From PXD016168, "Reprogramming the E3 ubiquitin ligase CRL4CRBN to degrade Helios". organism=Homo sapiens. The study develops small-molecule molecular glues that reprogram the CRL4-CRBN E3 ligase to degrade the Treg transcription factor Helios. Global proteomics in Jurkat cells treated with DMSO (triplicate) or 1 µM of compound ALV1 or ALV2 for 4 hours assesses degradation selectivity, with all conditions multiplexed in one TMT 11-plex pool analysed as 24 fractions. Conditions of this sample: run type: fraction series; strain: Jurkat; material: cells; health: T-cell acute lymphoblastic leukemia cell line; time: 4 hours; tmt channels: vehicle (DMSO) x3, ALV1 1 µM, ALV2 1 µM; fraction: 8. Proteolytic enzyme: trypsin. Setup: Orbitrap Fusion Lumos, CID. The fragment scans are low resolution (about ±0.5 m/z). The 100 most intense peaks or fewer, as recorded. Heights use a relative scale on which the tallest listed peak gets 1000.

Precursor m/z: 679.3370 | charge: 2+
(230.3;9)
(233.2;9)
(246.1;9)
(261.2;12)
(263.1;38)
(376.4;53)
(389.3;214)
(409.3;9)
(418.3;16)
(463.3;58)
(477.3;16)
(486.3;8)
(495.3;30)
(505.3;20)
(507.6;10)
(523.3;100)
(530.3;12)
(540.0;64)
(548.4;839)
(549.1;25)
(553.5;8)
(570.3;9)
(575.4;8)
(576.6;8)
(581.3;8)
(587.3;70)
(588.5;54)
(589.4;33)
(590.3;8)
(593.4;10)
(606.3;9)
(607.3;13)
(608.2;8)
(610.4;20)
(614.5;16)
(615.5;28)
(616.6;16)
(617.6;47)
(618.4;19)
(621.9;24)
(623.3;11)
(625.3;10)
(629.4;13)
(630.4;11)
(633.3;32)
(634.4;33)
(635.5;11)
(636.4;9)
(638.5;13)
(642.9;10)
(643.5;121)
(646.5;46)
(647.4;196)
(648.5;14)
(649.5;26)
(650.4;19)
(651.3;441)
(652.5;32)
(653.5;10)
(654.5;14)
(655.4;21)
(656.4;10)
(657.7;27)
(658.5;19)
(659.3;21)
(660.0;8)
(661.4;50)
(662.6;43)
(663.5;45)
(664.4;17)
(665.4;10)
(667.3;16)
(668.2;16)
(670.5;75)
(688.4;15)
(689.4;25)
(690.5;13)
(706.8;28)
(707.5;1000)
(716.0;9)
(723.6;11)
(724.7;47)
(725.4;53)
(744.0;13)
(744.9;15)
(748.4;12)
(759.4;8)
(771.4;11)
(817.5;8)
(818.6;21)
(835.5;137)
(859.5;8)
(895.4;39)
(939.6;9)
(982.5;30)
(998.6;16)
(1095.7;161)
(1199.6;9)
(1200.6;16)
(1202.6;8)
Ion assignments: 376.4 y1, 463.3 y2, 610.4 y3, 707.5 y4, 835.5 y5, 1095.7 y7, 548.4 y7²⁺, 621.9 y8²⁺, 263.1 b2, 523.3 b4, 651.3 b5, 895.4 b7, 982.5 b8, 689.4 y4-H2O, 818.6 y5-NH3, 633.3 b5-H2O, 634.4 b5-NH3, 495.3 a4, 670.5 precursor-H2O²⁺, 635.5 b5-NH3 isotope, 652.5 b5 isotope
Putative peptide: DM[Oxidation]PYQPFSK[TMT6plex] (very strong)
Modifications: oxidation on M2 and a TMT 6/10/11-plex tag on K9; Elemental formula: C59[13C]4H93N12[15N]O18S; Precursor error: +0.6 ppm; Matched intensity: 62%; Cleavages seen: 7 of 8; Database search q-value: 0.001; Protein match: Eukaryotic translation initiation factor 3 subunit D (EIF3D, O15371); Residues: 27-35; Protein's organism: Homo sapiens